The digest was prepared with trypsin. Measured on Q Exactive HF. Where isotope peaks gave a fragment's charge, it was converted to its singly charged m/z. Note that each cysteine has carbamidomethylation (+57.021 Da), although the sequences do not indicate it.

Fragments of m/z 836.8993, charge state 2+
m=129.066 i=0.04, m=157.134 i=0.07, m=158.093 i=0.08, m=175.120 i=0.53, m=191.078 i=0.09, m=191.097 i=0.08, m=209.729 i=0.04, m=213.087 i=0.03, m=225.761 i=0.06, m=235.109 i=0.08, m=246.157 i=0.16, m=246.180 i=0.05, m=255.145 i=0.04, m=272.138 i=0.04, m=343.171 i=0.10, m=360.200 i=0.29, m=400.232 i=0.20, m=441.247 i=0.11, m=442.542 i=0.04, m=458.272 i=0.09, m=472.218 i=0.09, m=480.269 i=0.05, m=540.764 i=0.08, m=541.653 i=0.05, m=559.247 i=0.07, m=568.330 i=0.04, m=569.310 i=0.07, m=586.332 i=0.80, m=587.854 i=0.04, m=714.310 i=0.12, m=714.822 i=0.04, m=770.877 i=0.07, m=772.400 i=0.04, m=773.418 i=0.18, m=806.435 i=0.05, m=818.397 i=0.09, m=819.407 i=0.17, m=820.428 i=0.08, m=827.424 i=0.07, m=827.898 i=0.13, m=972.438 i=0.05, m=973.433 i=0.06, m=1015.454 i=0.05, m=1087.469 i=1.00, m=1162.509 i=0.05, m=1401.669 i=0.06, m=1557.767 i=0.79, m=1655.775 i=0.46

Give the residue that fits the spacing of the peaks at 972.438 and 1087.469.
The gap amounts to 115.031; the matching residue is aspartate (D) at residue mass 115.027.

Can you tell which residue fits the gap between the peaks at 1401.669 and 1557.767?
Subtraction gives 156.098, which matches the residue mass of arginine (R) (156.101).

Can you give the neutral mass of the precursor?
Applying (m/z − 1.00728) × 2 yields 1671.784 Da.

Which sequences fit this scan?
  DRSAEEVNADQPSVR, 99%

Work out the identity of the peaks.
1087.469 [b10] | 586.332 [y5] | 1557.767 [y14] | 175.120 [y1] | 827.898 [p-H2O 2+] | 441.247 [y4-NH3] | 458.272 [y4] | 158.093 [y1-NH3] | 569.310 [y5-NH3] | 770.877 [y14-NH3 2+] | 559.247 [b5] | 1401.669 [y13] | 973.433 [b9 iso1] | 972.438 [b9] | 568.330 [y5-H2O] | 772.400 [y7] | 272.138 [b2]

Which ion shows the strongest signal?
Peak m/z 1087.469 -> b10: the first 10 residues (DRSAEEVNAD), charge 1+.

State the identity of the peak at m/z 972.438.
It is b9 at m/z 972.438: the first 9 residues (DRSAEEVNA), charge 1+.